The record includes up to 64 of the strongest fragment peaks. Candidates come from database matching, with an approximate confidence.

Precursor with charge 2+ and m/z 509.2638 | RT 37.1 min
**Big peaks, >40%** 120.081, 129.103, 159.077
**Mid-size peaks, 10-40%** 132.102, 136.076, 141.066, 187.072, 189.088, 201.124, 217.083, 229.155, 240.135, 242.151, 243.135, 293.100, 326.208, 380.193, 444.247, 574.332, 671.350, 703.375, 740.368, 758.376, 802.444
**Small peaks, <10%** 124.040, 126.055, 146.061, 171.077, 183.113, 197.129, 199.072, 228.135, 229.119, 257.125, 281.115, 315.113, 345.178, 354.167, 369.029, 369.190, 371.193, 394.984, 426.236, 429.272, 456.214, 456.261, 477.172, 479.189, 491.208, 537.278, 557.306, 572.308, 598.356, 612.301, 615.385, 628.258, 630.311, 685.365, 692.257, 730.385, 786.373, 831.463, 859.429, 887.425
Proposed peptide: GESEKVQQL
Certainty: very high, 99%
Precursor error: -0.8 ppm; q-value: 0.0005; Source protein: EMILIN-1 (EMILIN1, Q9Y6C2); Species: Homo sapiens; Order not fixed by the main ion series: G1-E2, S3-E4, K5-V6
Ions assigned:
- 132.102: y1
- 615.385: y5
- 831.463: y7
- 187.072: b2
- 630.311: b6
- 758.376: b7
- 242.151: y2-H2O
- 243.135: y2-NH3
- 371.193: y3-NH3
- 598.356: y5-NH3
- 612.301: b6-H2O
- 159.077: a2
- 345.178: int. SEK
- 444.247: int. SEKV

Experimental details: The biological source of the sample is Homo sapiens. Sample conditions: material: lung tumor tissue; clinical group: non-small cell lung carcinoma; extract: MHC class I immunoprecipitation (W6/32), eluted peptides. Protease digestion: not performed. MS/MS acquired on orbitrap.